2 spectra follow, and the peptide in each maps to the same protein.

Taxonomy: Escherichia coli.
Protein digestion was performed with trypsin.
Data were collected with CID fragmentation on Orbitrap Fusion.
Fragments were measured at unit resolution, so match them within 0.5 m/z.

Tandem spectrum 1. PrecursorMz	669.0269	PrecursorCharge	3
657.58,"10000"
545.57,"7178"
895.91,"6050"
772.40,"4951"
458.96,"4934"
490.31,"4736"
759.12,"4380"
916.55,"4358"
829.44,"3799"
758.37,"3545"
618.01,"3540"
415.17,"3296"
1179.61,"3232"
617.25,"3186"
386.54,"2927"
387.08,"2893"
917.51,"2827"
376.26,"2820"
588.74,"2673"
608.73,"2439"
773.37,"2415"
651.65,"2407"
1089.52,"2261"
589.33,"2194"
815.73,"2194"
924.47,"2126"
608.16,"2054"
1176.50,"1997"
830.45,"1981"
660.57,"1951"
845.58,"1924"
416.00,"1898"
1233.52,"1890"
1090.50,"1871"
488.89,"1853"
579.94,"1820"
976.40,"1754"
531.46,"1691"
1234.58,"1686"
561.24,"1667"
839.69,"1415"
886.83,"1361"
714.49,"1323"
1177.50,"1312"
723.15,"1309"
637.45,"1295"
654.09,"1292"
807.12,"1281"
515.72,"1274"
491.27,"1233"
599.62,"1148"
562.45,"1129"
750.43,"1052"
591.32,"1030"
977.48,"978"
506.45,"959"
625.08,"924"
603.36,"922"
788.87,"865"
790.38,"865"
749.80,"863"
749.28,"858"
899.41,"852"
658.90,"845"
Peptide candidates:
* DK(tmt)MDAWLSGPNANK(tmt) | 0.99
Assigned peaks: 376.26 is y1 | 490.31 is y2 | 561.24 is y3 | 772.40 is y5 | 829.44 is y6 | 415.17 is y6(2+) | 916.55 is y7 | 458.96 is y7(2+) | 790.38 is b5 | 976.40 is b6 | 488.89 is b6(2+) | 1089.52 is b7 | 545.57 is b7(2+) | 1176.50 is b8 | 588.74 is b8(2+) | 1233.52 is b9 | 617.25 is b9(2+) | 723.15 is b11(2+) | 758.37 is b12(2+) | 815.73 is b13(2+) | 579.94 is b8-H2O(2+) | 491.27 is y2 M+1 | 830.45 is y6 M+1 | 917.51 is y7 M+1 | 977.48 is b6 M+1 | 1090.50 is b7 M+1 | 1177.50 is b8 M+1 | 1234.58 is b9 M+1

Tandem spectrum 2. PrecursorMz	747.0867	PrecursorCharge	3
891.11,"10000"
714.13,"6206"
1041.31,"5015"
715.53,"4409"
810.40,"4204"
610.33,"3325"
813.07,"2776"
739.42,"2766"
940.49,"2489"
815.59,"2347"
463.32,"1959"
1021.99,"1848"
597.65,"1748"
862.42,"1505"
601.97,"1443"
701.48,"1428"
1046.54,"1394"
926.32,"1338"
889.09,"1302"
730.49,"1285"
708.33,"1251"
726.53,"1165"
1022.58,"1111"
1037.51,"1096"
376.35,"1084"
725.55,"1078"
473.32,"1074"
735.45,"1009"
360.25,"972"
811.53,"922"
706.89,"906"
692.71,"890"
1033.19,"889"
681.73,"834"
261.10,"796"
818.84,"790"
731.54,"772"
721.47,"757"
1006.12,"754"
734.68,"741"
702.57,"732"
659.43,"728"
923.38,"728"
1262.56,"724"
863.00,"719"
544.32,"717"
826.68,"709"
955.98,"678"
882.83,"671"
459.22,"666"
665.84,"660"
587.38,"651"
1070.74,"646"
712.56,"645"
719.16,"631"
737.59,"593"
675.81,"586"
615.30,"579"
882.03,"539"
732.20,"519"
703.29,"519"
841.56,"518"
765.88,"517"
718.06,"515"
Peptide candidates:
* VPYVGVDK(tmt)DNLAEFSK(tmt) | 0.99
Assigned peaks: 376.35 is y1 | 463.32 is y2 | 610.33 is y3 | 739.42 is y4 | 810.40 is y5 | 1037.51 is y7 | 813.07 is y10(2+) | 862.42 is y11(2+) | 891.11 is y12(2+) | 940.49 is y13(2+) | 1021.99 is y14(2+) | 681.73 is y14(3+) | 714.13 is y15(3+) | 360.25 is b3 | 459.22 is b4 | 615.30 is b6 | 730.49 is b7 | 544.32 is b8(2+) | 601.97 is b9(2+) | 715.53 is b11(2+) | 815.59 is b13(2+) | 889.09 is b14(2+) | 721.47 is y4-H2O | 882.03 is y12-H2O(2+) | 587.38 is a6 | 706.89 is b11-NH3(2+) or b11-H2O(2+) | 731.54 is b7 M+1 | 811.53 is y5 M+1

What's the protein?
D-galactose/methyl-galactoside binding periplasmic protein MglB (mglB, P0AEE5).

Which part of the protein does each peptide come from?
DKMDAWLSGPNANK (213-226), VPYVGVDKDNLAEFSK (316-331).

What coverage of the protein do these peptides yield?
30 of the 332 residues, or 9%.